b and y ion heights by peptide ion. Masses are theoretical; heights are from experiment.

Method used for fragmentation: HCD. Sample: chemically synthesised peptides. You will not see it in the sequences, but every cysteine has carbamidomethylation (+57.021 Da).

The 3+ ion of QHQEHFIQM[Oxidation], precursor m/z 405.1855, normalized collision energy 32
920.437,5 "b7"
807.353,19 "b6"
660.285,43 "b5"
523.226,5 "b4"
460.722,30 "b7^2"
404.180,51 "b6^2"
394.183,5 "b3"
330.646,35 "b5^2"
266.125,14 "b2"
166.053,100 "y1"

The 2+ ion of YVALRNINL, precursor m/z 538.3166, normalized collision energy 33
944.531,6 "b8"
912.562,11 "y8"
830.488,9 "b7"
813.494,100 "y7"
742.457,11 "y6"
717.404,9 "b6"
629.373,8 "y5"
603.361,2 "b5"
334.176,4 "b3"
263.139,19 "b2"
246.145,5 "y2"
132.102,3 "y1"

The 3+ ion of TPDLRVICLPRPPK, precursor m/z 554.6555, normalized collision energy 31
1068.587,4 "b9"
955.503,8 "b8"
867.487,18 "y7"
795.472,5 "b7"
780.956,64 "y13^2"
732.429,83 "y12^2"
707.456,13 "y6"
682.388,8 "b6"
674.916,58 "y11^2"
661.374,12 "b11^2"
618.374,5 "y10^2"
594.372,100 "y5"
583.320,3 "b5"
540.323,12 "y9^2"
534.797,5 "b9^2"
497.319,4 "y4"
478.255,22 "b8^2"
434.247,3 "y7^2"
398.240,5 "b7^2"
354.232,3 "y6^2"
341.698,4 "b6^2"
341.218,9 "y3"
314.135,4 "b3"
297.690,17 "y5^2"
292.164,4 "b5^2"
249.163,1 "y4^2"
244.166,4 "y2"
199.108,13 "b2"
171.113,21 "y3^2"
147.113,11 "y1"